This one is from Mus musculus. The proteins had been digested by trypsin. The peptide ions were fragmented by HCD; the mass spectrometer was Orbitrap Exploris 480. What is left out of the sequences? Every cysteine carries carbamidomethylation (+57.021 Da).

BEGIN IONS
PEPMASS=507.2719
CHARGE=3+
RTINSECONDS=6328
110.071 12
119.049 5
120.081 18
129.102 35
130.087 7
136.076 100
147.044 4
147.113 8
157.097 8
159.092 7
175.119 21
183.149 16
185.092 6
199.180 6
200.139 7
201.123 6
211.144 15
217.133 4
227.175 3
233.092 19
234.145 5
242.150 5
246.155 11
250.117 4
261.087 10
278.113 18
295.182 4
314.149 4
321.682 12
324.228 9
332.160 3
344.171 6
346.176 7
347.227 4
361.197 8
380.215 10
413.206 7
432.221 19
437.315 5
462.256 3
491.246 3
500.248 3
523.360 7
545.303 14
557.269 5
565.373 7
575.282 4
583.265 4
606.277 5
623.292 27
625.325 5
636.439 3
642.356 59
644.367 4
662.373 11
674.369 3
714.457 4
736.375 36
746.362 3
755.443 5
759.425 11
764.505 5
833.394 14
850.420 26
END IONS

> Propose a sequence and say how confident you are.
SPFSVGVSPSLDLSK (99%)

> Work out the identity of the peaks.
  120.081 immonium F
  129.102 y1-18
  130.087 y1-17
  147.113 y1
  157.097 a2
  185.092 b2
  234.145 y2
  314.149 b3-18
  332.160 b3
  347.227 y3
  380.215 y7^2
  462.256 y4
  500.248 b5-18
  557.269 b6-18
  575.282 b6
  644.367 y6-18
  662.373 y6
  759.425 y7
Apparently also in the isolation window: AKPLILQLPIGEAR (3+, m/z 506.98): y1 175.119, b2 200.139, y2 246.155, y4 432.221, b5 523.360, y5 545.303, y6 642.356, y7 755.443, b7 764.505